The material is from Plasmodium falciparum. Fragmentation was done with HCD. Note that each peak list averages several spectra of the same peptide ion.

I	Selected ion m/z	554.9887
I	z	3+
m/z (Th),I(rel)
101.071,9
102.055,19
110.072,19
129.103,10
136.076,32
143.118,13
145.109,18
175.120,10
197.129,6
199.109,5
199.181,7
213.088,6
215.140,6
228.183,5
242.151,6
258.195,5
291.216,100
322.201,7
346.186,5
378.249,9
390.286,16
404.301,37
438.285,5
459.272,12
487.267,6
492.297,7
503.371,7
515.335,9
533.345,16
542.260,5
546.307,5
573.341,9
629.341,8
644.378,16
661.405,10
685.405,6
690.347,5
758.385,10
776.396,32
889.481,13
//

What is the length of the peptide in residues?
Residues: 12.

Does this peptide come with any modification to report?
The answer is yes: an iTRAQ 4-plex tag on the N-terminus and an iTRAQ 4-plex tag on K12.

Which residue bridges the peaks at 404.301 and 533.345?
The step is 129.044; glutamate (E) has residue mass 129.043 and matches it.

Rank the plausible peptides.
(itraq4)-NSISTELLQEIK(itraq4)
Assignment confidence: 99%
Also possible: none

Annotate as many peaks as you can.
Imm-Q: 101.071
Imm-E: 102.055
tag ion: 145.109
int. LQ: 242.151
y1: 291.216
y4-H2O^2: 322.201
b2: 346.186
y2: 404.301
b3: 459.272
y3-H2O: 515.335
y3: 533.345
b4: 546.307
b5-H2O: 629.341
y4-NH3: 644.378
y4: 661.405
b6-H2O: 758.385
b6: 776.396
b7: 889.481